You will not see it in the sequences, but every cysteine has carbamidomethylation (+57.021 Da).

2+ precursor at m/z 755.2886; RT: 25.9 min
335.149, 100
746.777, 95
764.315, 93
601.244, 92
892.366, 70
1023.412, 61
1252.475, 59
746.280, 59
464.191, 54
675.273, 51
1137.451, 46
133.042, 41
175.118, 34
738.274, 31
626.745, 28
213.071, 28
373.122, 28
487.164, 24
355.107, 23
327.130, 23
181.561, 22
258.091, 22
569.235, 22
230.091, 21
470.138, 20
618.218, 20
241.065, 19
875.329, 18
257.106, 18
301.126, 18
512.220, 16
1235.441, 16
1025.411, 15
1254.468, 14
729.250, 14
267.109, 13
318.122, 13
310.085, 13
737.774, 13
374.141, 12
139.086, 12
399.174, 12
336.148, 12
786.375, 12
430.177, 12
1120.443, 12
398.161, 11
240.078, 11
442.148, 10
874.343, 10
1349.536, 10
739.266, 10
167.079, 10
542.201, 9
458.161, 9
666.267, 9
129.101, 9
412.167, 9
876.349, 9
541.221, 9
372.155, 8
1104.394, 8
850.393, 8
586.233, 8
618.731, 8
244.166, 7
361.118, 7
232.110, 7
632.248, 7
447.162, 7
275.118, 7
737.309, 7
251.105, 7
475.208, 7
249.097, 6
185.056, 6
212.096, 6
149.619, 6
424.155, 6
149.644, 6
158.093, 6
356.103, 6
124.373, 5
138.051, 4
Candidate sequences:
* CPN[Deamidated]NMQYHECR: confident
Mods: deamidation on N3
Molecular formula: C59H88N20O21S3
Theoretical neutral mass: 1508.5595 Da
Mass error: +2.1 ppm
Share of listed intensity explained: 69%
Bond coverage: 10 of 10
Ions assigned: 133.042 = a1, 158.093 = y1-NH3, 175.118 = y1, 240.078 = b2-H2O, 249.097 = int. HE-H2O, 258.091 = b2, 267.109 = int. HE, 318.122 = y2-NH3, 327.130 = int. PN[Deamidated]N, 335.149 = y2, 355.107 = b3-H2O, 361.118 = int. N[Deamidated]NM, 373.122 = b3, 374.141 = y5-NH3++, 447.162 = y3-NH3, 464.191 = y3, 470.138 = b4-NH3, 487.164 = b4, 512.220 = y7++, 569.235 = y8++, 586.233 = int. PN[Deamidated]NMQ, 601.244 = y4, 626.745 = y9++, 666.267 = y10-H2O++, 675.273 = y10++, 746.280 = p-H2O++, 746.777 = p-NH3++, 764.315 = y5, 875.329 = y6-NH3, 892.366 = y6, 1023.412 = y7, 1120.443 = y8-NH3, 1137.451 = y8, 1235.441 = y9-NH3, 1252.475 = y9, 1349.536 = y10

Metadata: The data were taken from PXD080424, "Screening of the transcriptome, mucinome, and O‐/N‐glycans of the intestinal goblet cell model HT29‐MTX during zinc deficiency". The specimen is from Homo sapiens. Proteins were cut into peptides with trypsin. Instrument: Orbitrap Eclipse (fragmentation by HCD).